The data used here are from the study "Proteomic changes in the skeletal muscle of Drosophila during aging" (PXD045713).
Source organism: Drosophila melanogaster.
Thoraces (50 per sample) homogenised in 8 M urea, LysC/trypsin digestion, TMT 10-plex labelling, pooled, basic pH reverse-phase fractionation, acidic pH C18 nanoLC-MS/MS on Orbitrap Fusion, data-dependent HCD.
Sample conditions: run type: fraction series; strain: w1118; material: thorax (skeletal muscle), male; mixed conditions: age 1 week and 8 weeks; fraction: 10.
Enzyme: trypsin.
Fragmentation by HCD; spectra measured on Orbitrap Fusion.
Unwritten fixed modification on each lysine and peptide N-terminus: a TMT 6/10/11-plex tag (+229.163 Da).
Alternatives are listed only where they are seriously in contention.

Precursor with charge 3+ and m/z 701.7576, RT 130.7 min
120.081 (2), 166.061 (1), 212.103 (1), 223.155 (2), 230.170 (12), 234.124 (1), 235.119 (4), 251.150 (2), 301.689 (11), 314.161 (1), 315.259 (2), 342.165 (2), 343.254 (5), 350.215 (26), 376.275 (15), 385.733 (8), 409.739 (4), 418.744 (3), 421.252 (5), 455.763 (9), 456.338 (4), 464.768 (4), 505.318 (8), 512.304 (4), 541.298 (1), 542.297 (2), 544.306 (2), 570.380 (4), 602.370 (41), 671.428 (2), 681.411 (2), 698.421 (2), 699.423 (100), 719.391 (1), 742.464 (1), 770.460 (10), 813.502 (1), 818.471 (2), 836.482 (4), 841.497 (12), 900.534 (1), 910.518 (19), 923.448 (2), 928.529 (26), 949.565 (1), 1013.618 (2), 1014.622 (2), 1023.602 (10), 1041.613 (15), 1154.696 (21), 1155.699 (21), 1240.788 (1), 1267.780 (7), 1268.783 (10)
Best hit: LLNEAASILLHPPEK
Confidence in the match: 99%
Modifications: only the fixed ones
Molecular formula: C91[13C]8H165N21[15N]2O26
Share of listed intensity explained: 89%
Organism: Drosophila melanogaster
Measured neutral mass: 2102.251 Da
Residues whose order the peaks leave open: none
Assignments:
| m/z | ion |
|---|---|
| 223.155 | int LH-CO |
| 230.170 | whole tag |
| 235.119 | int HP |
| 251.150 | int LH |
| 301.689 | y3++ |
| 315.259 | a1 |
| 343.254 | b1 |
| 350.215 | y4++ |
| 376.275 | y1 |
| 409.739 | y5-H2O++ |
| 418.744 | y5++ |
| 456.338 | b2 |
| 505.318 | y2 |
| 570.380 | b3 |
| 602.370 | y3 |
| 671.428 | a4 |
| 681.411 | b4-H2O |
| 699.423 | b4 |
| 742.464 | a5 |
| 770.460 | b5 |
| 813.502 | a6 |
| 818.471 | y5-H2O |
| 836.482 | y5 |
| 841.497 | b6 |
| 900.534 | a7 |
| 910.518 | b7-H2O |
| 928.529 | b7 |
| 949.565 | y6 |
| 1013.618 | a8 |
| 1014.622 | a8 13C |
| 1023.602 | b8-H2O |
| 1041.613 | b8 |
| 1154.696 | b9 |
| 1155.699 | b9 13C |
| 1267.780 | b10 |
| 1268.783 | b10 13C |